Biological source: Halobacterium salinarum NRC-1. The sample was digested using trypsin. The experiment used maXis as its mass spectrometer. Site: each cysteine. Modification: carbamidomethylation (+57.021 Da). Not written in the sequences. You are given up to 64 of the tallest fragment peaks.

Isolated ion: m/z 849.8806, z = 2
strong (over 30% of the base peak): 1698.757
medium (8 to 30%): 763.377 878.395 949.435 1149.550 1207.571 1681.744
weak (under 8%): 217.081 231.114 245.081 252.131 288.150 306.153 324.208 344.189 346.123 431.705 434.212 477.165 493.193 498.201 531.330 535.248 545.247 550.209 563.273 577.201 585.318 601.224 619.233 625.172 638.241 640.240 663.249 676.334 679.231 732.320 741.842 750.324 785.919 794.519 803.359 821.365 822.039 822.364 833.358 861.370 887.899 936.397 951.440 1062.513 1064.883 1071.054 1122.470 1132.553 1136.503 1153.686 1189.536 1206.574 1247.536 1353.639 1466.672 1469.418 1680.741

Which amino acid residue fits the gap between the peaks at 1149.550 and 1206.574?
gap=57.024; residue=glycine (G); residue mass=57.021

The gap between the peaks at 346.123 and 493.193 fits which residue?
A difference of 147.070 is observed; it matches phenylalanine (F), residue mass 147.068.

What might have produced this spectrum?
TDEFGSLADSIEQMR (almost certain)

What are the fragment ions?
306.153 [y2], 434.212 [y3], 676.334 [y5], 763.377 [y6], 878.395 [y7], 949.435 [y8], 1062.513 [y9], 1149.550 [y10], 1206.574 [y11], 1353.639 [y12], 741.842 [y13^2], 217.081 [b2], 346.123 [b3], 493.193 [b4], 550.209 [b5], 750.324 [b7], 821.365 [b8], 936.397 [b9], 1136.503 [b11], 545.247 [y4-H2O], 861.370 [y7-NH3], 1189.536 [y11-NH3], 619.233 [b6-H2O], 732.320 [b7-H2O], 803.359 [b8-H2O], 1247.536 [b12-H2O], 1698.757 [precursor]

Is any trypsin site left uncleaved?
It has none.